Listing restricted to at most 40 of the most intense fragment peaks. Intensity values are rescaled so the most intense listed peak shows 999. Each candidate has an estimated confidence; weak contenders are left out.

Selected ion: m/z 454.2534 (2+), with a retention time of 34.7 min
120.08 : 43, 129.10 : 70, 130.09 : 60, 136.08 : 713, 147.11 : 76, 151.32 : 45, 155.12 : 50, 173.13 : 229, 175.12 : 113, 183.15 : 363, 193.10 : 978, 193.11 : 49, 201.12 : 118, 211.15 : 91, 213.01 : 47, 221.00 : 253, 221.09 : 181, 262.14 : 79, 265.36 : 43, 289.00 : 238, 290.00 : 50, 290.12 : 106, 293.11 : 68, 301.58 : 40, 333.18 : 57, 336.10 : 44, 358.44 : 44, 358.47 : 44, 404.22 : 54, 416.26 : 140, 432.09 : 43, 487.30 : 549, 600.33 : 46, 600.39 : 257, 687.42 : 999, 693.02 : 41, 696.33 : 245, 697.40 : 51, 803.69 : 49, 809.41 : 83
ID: GYSLAQIR
Estimated probability: 0.99
Molecular formula: C40H66N12O12; Theoretical neutral mass: 906.4923 Da; Precursor error: -0.1 ppm; Share of listed intensity explained: 64%; Backbone bonds with an ion: 5 of 7; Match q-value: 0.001; Order not fixed by the main ion series: G1-Y2, Q6-I7
Fragment assignments: 687.42: y6+, 193.10: a2+, 136.08: immonium Y, 487.30: y4+, 600.39: y5+, 173.13: internal-SL-CO, 221.09: b2+, 416.26: y3+, 201.12: internal-SL, 175.12: y1+, 290.12: b3-H2O+

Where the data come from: Digestion: trypsin. Note that the data were acquired on Orbitrap Exploris 480 with HCD fragmentation.